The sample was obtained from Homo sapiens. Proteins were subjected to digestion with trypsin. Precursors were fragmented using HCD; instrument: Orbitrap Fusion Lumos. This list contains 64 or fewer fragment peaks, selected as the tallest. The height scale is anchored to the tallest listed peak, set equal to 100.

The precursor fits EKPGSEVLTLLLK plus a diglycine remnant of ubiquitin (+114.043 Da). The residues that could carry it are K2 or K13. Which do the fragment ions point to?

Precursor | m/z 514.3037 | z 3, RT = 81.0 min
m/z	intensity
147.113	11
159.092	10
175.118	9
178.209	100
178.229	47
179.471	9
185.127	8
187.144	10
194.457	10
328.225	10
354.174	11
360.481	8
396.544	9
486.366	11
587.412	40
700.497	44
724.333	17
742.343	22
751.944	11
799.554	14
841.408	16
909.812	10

y5 at 587.412, y6 at 700.497 and b6 at 742.343 can be matched with the modification on K2, but not with it on K13. The peptide is EK(+114.04)PGSEVLTLLLK, with the modification on K2.

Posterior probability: 99%
Annotation:
- 147.113: y1
- 187.144: y3^2
- 486.366: y4
- 587.412: y5
- 700.497: y6
- 799.554: y7
- 742.343: b6
- 841.408: b7
- 354.174: b2-H2O
- 724.333: b6-H2O
- 328.225: int. LTL